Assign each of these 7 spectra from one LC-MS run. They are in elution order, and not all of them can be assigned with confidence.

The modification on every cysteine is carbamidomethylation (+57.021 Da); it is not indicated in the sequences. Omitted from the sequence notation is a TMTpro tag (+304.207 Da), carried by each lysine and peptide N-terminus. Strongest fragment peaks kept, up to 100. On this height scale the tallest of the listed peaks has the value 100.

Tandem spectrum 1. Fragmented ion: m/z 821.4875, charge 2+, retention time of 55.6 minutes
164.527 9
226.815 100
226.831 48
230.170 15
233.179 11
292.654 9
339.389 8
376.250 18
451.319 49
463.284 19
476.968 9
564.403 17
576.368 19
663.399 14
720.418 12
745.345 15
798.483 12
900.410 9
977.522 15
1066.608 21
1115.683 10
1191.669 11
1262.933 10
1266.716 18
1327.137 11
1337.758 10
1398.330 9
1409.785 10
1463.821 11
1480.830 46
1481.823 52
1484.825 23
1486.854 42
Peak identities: {"y1 +K": 451.319, "y2 +I": 564.403, "y7": 1066.608, "y9 +SL": 1266.716, "b1 +A": 376.250, "b2 +S": 463.284, "b3 +L": 576.368, "b4 +S": 663.399, "b5 +G": 720.418, "b7 +T[Formyl]Q": 977.522, "b9 +TI": 1191.669}
Rank 1: ASLSGT[Formyl]QTIK [85%]

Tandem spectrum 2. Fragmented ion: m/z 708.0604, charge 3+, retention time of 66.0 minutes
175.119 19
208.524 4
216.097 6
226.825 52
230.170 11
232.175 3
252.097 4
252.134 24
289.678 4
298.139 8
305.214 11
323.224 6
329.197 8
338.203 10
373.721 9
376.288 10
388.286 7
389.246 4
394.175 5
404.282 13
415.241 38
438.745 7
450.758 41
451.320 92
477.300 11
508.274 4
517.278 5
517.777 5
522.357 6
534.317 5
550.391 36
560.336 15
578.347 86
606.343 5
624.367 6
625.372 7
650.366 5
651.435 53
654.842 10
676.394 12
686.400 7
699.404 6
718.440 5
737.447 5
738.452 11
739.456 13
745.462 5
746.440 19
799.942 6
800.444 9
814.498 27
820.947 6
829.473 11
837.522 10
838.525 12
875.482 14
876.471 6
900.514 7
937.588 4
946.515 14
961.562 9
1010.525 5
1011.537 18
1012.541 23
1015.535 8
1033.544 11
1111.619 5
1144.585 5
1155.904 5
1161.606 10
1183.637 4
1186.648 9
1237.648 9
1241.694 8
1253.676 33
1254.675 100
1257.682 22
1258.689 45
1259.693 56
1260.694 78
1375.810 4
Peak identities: {"y1 +K": 451.320, "y2 +V": 550.391, "y3 +T": 651.435, "y4 +Y": 814.498, "y5 +F": 961.562, "b2 +TA": 477.300, "b3 +T": 578.347, "b5 +PA": 746.440, "b6 +T[Formyl]": 875.482, "b7 +A": 946.515, "b8 +S": 1033.544, "b9 +Q": 1161.606, "b3-H2O": 560.336, "b8-H2O": 1015.535, "b9-NH3": 1144.585, "a5": 718.440, "int. PAT[Formyl]": 298.139, "cleaved tag": 305.214}
Rank 1: TATPAT[Formyl]ASQFYTVK [75%]; alternatively TATPATAS[Formyl]QFYTVK [10%]

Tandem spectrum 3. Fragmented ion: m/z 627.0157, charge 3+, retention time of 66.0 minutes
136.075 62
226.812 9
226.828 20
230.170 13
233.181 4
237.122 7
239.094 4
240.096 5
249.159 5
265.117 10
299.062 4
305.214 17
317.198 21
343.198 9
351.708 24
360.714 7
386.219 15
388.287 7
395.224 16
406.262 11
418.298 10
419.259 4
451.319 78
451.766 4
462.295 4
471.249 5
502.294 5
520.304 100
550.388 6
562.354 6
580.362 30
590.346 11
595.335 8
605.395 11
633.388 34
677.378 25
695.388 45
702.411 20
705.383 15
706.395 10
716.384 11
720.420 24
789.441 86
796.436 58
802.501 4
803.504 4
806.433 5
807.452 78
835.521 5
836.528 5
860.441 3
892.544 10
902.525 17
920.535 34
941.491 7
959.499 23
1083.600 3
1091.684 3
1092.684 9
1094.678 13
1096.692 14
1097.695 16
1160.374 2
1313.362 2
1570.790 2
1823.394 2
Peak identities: {"y1 +K": 451.319, "y2 +E": 580.362, "y3 +S[Formyl]": 695.388, "y4 +T": 796.436, "y5 +Y": 959.499, "b1 +T": 406.262, "b2 +N": 520.304, "b3 +L": 633.388, "b4 +S": 720.420, "b5 +S": 807.452, "b6 +L": 920.535, "b7 +Y": 1083.600, "y2-H2O": 562.354, "y3-H2O": 677.378, "y5-H2O": 941.491, "y5-H2O(2+)": 471.249, "b2-H2O": 502.294, "b4-H2O": 702.411, "b5-H2O": 789.441, "b6-H2O": 902.525, "a3": 605.395, "a6": 892.544, "int. YT-CO": 237.122, "int. YT": 265.117, "immonium Y": 136.075, "cleaved tag": 305.214}
Rank 1: TNLSSLYTS[Formyl]EK [90%]

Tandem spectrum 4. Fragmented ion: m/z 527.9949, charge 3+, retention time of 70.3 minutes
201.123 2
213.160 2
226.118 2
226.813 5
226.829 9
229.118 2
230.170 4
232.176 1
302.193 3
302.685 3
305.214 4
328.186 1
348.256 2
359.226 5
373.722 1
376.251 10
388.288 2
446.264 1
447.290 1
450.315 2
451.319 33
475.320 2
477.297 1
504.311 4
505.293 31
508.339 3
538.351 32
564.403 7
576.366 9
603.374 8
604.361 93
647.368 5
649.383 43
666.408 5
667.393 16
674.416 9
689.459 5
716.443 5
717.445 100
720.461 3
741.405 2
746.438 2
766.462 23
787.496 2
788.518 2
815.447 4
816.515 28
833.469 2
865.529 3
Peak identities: {"y1 +K": 451.319, "y2 +S": 538.351, "y3 +T[Formyl]": 667.393, "y4 +V": 766.462, "y5 +V": 865.529, "b1 +A": 376.251, "b2 +E": 505.293, "b3 +V": 604.361, "b4 +L": 717.445, "b5 +V": 816.515, "y3-H2O": 649.383, "a1": 348.256, "a2": 477.297, "a3": 576.366, "a5": 788.518, "int. EV-CO": 201.123, "int. VL": 213.160, "int. EV": 229.118, "int. VVT[Formyl]": 328.186, "cleaved tag": 305.214}
Rank 1: AEVLVVT[Formyl]SK [90%]

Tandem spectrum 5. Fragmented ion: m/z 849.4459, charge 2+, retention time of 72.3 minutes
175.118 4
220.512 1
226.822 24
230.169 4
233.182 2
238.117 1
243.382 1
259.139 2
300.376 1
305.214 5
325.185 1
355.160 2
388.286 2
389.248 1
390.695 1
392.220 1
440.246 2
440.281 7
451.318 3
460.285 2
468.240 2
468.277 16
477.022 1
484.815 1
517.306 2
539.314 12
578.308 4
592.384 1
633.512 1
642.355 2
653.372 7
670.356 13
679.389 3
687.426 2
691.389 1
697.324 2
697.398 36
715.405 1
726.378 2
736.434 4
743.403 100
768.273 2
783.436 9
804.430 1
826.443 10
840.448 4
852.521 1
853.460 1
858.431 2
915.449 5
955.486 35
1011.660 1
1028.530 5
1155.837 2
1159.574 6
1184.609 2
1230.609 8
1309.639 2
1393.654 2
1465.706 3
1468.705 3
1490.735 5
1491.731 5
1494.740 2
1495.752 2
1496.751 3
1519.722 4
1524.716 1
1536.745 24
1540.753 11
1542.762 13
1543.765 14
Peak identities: {"y1 +R": 175.118, "y3 +LT": 389.248, "y4 +A": 460.285, "y5 +G": 517.306, "y7 +PT[Formyl]": 743.403, "y8 +D": 858.431, "y9 +G": 915.449, "y10 +I": 1028.530, "y11 +M": 1159.574, "y12 +A": 1230.609, "b1 +Y": 468.277, "b2 +A": 539.314, "b3 +M": 670.356, "b4 +I": 783.436, "b5 +G": 840.448, "b6 +D": 955.486, "b10": 1309.639, "y2-NH3": 259.139, "y7-NH3": 726.378, "a1": 440.281, "a3": 642.355, "int. PT[Formyl]GA": 355.160, "int. PT[Formyl]GAL": 468.240, "cleaved tag": 305.214}
Rank 1: YAMIGDPT[Formyl]GALTR [90%]

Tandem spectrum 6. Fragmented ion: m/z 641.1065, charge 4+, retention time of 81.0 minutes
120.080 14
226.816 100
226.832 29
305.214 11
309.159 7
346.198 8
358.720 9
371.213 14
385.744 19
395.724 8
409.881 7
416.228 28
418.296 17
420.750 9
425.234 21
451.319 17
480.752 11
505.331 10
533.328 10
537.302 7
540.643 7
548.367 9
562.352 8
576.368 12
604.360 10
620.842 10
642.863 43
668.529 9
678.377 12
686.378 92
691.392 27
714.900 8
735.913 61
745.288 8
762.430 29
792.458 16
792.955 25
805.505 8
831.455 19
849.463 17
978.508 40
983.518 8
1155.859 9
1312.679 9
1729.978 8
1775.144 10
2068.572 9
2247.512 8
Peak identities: none
Rank 1: not identified

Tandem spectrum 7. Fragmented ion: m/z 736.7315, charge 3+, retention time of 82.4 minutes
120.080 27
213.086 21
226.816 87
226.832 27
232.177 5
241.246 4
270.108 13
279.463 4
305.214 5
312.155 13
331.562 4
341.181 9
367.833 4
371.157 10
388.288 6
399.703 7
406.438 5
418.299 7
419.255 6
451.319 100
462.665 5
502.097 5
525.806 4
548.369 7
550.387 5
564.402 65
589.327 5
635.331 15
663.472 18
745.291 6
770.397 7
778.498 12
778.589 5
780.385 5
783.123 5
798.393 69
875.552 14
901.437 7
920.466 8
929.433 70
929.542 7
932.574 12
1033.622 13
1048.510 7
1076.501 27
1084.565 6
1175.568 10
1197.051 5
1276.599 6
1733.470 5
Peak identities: {"y1 +K": 451.319, "y2 +I": 564.402, "y3 +V": 663.472, "y4 +D": 778.498, "y5 +P": 875.552, "y6 +G": 932.574, "y7 +T": 1033.622, "b1 +N": 419.255, "b3 +TS[Formyl]": 635.331, "b4 +Y": 798.393, "b5 +M": 929.433, "b6 +F": 1076.501, "b7 +V": 1175.568, "b4-H2O": 780.385, "a4": 770.397, "a5": 901.437, "a6": 1048.510, "int. PD": 213.086, "int. GPD": 270.108, "int. PDV": 312.155, "int. TGPD": 371.157, "immonium F": 120.080, "cleaved tag": 305.214}
Rank 1: NTS[Formyl]YMFVTGPDVIK [55%]; alternatively NT[Formyl]SYMFVTGPDVIK [35%]

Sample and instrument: The proteins underwent trypsin digestion. MS used: Orbitrap Fusion Lumos.